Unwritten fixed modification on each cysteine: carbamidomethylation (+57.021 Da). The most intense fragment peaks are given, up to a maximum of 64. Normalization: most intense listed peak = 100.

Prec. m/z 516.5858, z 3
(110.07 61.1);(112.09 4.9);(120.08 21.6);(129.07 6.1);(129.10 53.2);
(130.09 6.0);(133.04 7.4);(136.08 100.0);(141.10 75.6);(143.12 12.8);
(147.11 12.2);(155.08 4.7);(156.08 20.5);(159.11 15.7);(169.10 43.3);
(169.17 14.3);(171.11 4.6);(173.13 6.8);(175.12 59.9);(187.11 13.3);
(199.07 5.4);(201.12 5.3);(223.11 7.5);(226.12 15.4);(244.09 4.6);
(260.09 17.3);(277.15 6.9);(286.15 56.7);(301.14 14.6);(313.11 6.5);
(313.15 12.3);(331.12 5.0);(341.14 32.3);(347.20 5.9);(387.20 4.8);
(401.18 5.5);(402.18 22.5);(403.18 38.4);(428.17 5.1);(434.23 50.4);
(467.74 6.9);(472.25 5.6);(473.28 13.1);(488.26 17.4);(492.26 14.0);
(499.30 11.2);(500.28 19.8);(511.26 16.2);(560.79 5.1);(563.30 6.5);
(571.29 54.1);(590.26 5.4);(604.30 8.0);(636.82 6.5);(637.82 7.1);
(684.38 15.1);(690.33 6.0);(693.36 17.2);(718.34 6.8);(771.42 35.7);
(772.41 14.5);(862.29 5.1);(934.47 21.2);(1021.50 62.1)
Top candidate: PAGDSVSYSIHSTAR
Confidence: very high
Modifications: none | Elemental formula: C65H102N20O24 | Precursor mass error: -1.3 ppm | Source protein: Signal-regulatory protein beta-1 (SIRPB1, O00241) | Location: 199-213 | Observed mass: 1546.736 Da | Residues the ladder does not order: P1-A2, T13-A14
Marked peaks: 175.12: y_1+; 347.20: y_3+; 434.23: y_4+; 571.29: y_5+; 286.15: y_5++; 684.38: y_6+; 771.42: y_7+; 934.47: y_8+; 467.74: y_8++; 1021.50: y_9+; 511.26: y_9++; 560.79: y_10++; 604.30: y_11++; 690.33: y_13++; 169.10: b_2+; 226.12: b_3+; 341.14: b_4+; 428.17: b_5+; 277.15: y_5-H2O++; 141.10: a_2+; 313.15: a_4+; 129.07: AG internal; 159.11: SV-CO internal; 173.13: SI-CO internal; 187.11: SV internal; 201.12: SI internal; 244.09: AGD internal; 260.09: GDS internal; 331.12: AGDS internal; 110.07: immonium H; 112.09: immonium R-NH3; 136.08: immonium Y

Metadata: The sample was obtained from Homo sapiens. Conditions of this sample: material: urine; clinical group: healthy; extract: protein fraction (ultrafiltration retentate, digested); fraction: fraction 6; method: LC-MS/MS, Q Exactive. Fragmentation technique: HCD.